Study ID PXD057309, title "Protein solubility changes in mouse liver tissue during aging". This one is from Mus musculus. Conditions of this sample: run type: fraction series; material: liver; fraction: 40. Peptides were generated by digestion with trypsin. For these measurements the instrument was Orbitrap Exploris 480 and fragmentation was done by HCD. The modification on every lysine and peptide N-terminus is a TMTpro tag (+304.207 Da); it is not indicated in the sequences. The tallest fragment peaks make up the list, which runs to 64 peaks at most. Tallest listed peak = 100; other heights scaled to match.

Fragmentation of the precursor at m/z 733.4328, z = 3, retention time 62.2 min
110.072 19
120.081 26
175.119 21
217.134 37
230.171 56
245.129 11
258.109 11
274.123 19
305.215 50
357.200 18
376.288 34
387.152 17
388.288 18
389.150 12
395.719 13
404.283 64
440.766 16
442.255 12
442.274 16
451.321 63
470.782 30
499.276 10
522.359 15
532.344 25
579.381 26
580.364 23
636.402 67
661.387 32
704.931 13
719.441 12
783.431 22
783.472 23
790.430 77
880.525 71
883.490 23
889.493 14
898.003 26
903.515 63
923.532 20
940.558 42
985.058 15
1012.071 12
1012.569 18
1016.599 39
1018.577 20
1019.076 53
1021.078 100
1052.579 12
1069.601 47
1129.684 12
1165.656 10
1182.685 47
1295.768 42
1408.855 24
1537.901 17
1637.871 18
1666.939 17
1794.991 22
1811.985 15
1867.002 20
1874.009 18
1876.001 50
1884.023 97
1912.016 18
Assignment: VQEELLIEGFREK - 0.99
Precursor mass error: +7.4 ppm | Explained intensity: 50% | Bonds covered: 11 of 12 | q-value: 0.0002 | Taxon: Mus musculus
Fragment assignments: immonium F at 120.081, internal QE at 258.109, tag ion at 305.215, a1 at 376.288, internal QEE at 387.152, b1 at 404.283, y4^2 at 442.274, y1 at 451.321, y5^2 at 470.782, b2 at 532.344, y2 at 580.364, b3 at 661.387, y9^2 at 704.931, y3-NH3 at 719.441, b4 at 790.430, y12-NH3^2 at 889.493, y12^2 at 898.003, b5 at 903.515, y5-NH3 at 923.532, y5 at 940.558, b6 at 1016.599, y6-NH3 at 1052.579, y6 at 1069.601, b7 at 1129.684, y7-NH3 at 1165.656, y7 at 1182.685, y8 at 1295.768, y9 at 1408.855, y10 at 1537.901, y11 at 1666.939, y12 at 1794.991